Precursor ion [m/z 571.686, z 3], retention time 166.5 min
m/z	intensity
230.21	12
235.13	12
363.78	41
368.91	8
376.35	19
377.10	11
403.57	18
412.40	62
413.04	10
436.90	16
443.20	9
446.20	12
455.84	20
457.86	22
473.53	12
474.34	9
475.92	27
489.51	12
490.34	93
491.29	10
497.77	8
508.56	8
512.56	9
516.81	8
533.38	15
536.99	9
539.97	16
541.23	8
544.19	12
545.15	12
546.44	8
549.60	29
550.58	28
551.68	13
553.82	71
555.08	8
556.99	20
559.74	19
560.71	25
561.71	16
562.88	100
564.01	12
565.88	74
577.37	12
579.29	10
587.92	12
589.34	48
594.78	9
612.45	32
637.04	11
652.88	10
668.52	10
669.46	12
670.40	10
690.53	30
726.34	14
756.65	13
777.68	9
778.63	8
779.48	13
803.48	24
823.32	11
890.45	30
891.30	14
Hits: {"[TMT6plex]-FTVLISPHVNK[TMT6plex]": 0.99}
Elemental formula: C75[13C]8H135N17[15N]2O19 | Intensity explained: 54% | Bond coverage: 8 of 10 | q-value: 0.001 | Precursor neutral mass: 1712.036 Da | Stretches of unproven order: F1-V3
Peak labels: {"363.78": "y4 2+", "376.35": "y1", "412.40": "y5 2+", "455.84": "y6 2+", "490.34": "y2", "491.29": "y2 isotope", "512.56": "y7 2+", "553.82": "b8-H2O 2+", "562.88": "b8 2+", "565.88": "precursor-H2O 3+", "577.37": "b3", "589.34": "y3", "612.45": "b9 2+", "690.53": "b4", "726.34": "y4", "803.48": "b5", "890.45": "b6", "891.30": "b6 isotope"}

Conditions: The digestion used trypsin. Acquisition: CID on Orbitrap Fusion Lumos. MS2 resolution: low (0.5 m/z tolerance).